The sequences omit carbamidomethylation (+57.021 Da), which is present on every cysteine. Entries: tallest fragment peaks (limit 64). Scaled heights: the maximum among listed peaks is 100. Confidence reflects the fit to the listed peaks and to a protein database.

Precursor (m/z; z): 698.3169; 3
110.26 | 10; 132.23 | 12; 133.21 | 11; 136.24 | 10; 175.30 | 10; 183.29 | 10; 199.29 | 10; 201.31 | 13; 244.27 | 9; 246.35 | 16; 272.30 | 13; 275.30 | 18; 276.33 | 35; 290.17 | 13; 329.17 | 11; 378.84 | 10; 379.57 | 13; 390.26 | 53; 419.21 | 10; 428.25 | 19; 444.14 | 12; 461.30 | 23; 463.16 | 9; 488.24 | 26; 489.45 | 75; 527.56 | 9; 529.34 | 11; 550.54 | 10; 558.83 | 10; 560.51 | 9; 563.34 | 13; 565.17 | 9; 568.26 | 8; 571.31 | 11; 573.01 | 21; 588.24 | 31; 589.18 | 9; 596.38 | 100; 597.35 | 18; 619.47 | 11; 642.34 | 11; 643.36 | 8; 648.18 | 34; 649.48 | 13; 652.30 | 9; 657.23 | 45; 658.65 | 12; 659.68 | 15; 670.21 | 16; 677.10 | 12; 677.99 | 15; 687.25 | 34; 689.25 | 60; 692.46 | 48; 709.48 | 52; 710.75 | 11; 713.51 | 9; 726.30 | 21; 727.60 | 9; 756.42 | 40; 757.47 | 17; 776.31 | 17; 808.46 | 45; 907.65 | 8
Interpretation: HFIMQVVCEATQCPDTR isolated at M+1, probability 85%; anything else, probability 15%
Modifications: only the fixed ones
Calculated monoisotopic mass: 2090.9336 Da
Intensity explained: 24%
Backbone bonds with an ion: 10 of 16
Species: Mus musculus
Observed mass: 2091.929 Da (M+1 peak)
Stretches of unproven order: H1-M4, C8-E9, A10-T11, P14-D15
Fragment annotation:
| m/z | ion |
|---|---|
| 175.30 | y_1 |
| 276.33 | y_2 |
| 488.24 | y_4 |
| 648.18 | y_5 |
| 776.31 | y_6 |
| 619.47 | y_10++ |
| 529.34 | b_4 |
| 657.23 | b_5 |
| 329.17 | b_5++ |
| 756.42 | b_6 |
| 378.84 | b_6++ |
| 428.25 | b_7++ |
| 573.01 | b_9++ |
| 757.47 | b_6 13C |

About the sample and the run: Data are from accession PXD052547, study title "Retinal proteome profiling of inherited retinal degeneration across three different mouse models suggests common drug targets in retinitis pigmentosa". Taxonomy: Mus musculus. Sample details: material: retina; genotype: RhoP23H/WT heterozygous; health: retinitis pigmentosa model (autosomal dominant). The digest was prepared with trypsin. Fragment spectra were generated by HCD and measured on Orbitrap Fusion Lumos. Expect fragment mass errors of up to 0.5 m/z.